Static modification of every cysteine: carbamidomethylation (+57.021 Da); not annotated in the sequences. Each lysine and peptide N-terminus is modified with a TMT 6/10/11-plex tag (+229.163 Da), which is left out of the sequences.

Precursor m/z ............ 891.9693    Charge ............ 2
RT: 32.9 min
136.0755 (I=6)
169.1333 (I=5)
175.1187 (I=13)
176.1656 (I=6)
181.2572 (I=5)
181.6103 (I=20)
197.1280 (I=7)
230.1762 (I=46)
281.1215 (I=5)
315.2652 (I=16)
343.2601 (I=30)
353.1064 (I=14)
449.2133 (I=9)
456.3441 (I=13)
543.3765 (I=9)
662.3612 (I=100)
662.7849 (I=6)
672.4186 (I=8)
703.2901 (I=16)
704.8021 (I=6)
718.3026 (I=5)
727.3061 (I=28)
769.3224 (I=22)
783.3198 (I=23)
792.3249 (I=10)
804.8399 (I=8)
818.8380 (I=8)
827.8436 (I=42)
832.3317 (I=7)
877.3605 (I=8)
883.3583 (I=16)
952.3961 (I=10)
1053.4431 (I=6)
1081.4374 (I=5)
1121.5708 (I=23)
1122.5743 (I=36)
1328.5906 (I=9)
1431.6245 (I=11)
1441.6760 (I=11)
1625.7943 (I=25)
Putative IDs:
1. LLSENGYDPVYGAR - likely
Interpreted peaks: 136.0755 = Y immonium | 175.1187 = y1 | 315.2652 = a1 | 343.2601 = b1 | 449.2133 = y4-NH3 | 456.3441 = b2 | 543.3765 = b3 | 662.3612 = y6 | 672.4186 = b4 | 1121.5708 = b8

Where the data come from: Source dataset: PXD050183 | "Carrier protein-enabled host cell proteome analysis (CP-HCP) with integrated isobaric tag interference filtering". The sample derives from Escherichia coli. Digest: trypsin. MS2 spectra: HCD, acquired on Orbitrap Fusion.